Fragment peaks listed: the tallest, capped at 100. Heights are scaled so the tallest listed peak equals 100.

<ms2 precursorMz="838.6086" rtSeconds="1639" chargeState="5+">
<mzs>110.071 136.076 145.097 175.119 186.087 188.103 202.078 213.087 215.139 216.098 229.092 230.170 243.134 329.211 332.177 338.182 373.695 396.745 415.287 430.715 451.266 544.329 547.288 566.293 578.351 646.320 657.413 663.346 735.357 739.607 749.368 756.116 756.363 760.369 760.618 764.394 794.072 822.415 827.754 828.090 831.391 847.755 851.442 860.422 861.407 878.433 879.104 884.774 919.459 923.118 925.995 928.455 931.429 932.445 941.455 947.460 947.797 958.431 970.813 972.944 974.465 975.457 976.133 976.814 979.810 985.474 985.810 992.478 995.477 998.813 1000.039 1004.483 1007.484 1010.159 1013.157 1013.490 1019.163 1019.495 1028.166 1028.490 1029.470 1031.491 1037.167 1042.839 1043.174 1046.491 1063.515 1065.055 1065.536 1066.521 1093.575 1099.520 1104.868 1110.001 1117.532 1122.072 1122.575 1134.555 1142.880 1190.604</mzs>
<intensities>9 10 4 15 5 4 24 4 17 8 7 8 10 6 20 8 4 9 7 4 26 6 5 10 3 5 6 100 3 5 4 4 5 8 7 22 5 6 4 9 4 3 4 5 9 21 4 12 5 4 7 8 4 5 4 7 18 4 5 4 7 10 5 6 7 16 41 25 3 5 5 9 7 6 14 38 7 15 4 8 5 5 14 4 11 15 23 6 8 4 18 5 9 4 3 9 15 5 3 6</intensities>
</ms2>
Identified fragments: 175.119 y1, 338.182 y2, 451.266 y3, 566.293 y4, 663.346 y5, 332.177 y5²⁺, 764.394 y6, 878.433 y7, 992.478 y8, 1063.515 y9, 1134.555 y10, 243.134 b2, 657.413 b4, 329.211 b4²⁺, 1093.575 b8, 547.288 b8²⁺, 925.995 b13²⁺, 1065.055 b15²⁺, 1122.072 b16²⁺, 1190.604 b17²⁺, 794.072 b17³⁺, 827.754 b18³⁺, 884.774 b20³⁺, 928.455 b21³⁺, 947.460 b22³⁺, 985.474 b23³⁺, 1019.163 b24³⁺, 1042.839 b25³⁺, 1066.521 b26³⁺, 646.320 y5-NH3, 373.695 y6-H2O²⁺, 860.422 y7-H2O, 861.407 y7-NH3, 430.715 y7-H2O²⁺, 974.465 y8-H2O, 975.457 y8-NH3, 1046.491 y9-NH3, 1117.532 y10-NH3, 215.139 a2, 186.087 int(AN), 188.103 int(NT-CO), 213.087 int(PD), 216.098 int(NT), 229.092 int(NN), 415.287 int(GK[+229.1629]), 544.329 int(EGK[+229.1629]), 578.351 int(GK[+229.1629]Y), 110.071 imm(H), 136.076 imm(Y), 230.170 cleaved tag, 828.090 b18³⁺ iso1, 947.797 b22³⁺ iso1, 985.810 b23³⁺ iso1, 1019.495 b24³⁺ iso1, 1043.174 b25³⁺ iso1, 1122.575 b16²⁺ iso1
Best candidate: LEGK[+229.1629]YGTDSPSK[+229.1629]EFMNHTGNMGNTAANNTPDLYR (confidence 0.99)
Mods: a TMT 6/10/11-plex tag on K4 and a TMT 6/10/11-plex tag on K12
Chemical formula: C173[13C]8H280N48[15N]2O60S2
Calculated mass: 4188.0046 Da
Bonds covered: 22 of 33
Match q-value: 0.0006

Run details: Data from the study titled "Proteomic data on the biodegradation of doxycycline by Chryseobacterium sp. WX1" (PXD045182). Derived from Chryseobacterium sp. P567. Experimental condition: strain: WX1; material: cells; time: 24 h; medium: doxycycline degradation medium. The sample was digested using trypsin. Instrument used: Orbitrap Exploris 480. Fragmentation used: HCD.